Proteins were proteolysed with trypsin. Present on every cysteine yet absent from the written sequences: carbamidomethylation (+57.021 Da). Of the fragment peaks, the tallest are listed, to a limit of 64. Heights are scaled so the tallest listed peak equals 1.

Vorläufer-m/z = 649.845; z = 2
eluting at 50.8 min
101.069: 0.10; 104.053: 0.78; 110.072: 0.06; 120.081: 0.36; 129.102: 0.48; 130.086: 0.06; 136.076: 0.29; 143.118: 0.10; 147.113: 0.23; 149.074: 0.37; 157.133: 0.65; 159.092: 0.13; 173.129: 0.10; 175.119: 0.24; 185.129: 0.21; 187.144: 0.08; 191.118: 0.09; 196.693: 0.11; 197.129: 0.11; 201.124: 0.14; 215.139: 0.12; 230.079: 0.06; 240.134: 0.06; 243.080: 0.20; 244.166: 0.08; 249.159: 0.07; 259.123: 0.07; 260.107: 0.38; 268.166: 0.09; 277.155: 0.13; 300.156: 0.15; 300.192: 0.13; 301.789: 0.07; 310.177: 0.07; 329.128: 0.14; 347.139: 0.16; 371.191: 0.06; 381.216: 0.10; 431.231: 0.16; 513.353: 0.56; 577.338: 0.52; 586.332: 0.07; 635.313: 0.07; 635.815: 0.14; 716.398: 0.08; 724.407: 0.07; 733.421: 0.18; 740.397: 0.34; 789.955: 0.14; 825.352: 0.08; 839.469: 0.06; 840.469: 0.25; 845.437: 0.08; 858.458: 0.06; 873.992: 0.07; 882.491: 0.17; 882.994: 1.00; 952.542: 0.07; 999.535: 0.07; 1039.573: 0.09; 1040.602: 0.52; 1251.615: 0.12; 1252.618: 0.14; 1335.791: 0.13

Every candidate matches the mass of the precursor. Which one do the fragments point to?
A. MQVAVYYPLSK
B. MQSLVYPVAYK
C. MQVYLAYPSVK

Choice B (MQSLVYPVAYK). Ion types: b and y; matched: 3 for A, 10 for B and 4 for C.

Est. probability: 99%
Explained peaks: 104.05 is imm. M, 577.34 is y5, 129.10 is y1-H2O, 260.11 is b2, 740.40 is y6, 136.08 is imm. Y, 147.11 is y1, 243.08 is b2-NH3, 431.23 is internal YPVA, 347.14 is b3, 329.13 is b3-H2O, 300.19 is internal SLV, 381.22 is y3, 268.17 is internal PVA, 1039.57 is y9, 952.54 is y8, 310.18 is y2, 839.47 is y7, 130.09 is y1-NH3